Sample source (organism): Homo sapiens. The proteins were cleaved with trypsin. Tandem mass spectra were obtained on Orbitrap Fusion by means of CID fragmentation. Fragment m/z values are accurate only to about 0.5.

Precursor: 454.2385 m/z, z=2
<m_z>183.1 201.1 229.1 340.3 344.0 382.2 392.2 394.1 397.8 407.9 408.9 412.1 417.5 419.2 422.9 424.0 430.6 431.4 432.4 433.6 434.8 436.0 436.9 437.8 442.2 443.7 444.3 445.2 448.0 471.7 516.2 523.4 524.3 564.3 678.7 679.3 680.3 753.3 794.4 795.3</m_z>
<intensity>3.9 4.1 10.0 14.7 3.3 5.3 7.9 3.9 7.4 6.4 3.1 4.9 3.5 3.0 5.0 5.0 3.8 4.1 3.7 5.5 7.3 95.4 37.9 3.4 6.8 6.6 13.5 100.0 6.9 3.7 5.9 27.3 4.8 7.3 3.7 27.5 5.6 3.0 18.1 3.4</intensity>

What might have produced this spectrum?
IDDGDK(+8.01)TK(+8.01), near certain

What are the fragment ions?
201.1 a2, 229.1 b2, 340.3 y6++, 344.0 b3, 392.2 y3, 397.8 y7++, 445.2 p-H2O++, 516.2 b5, 564.3 y5, 679.3 y6, 680.3 y6 isotope, 753.3 b7, 794.4 y7, 795.3 y7 isotope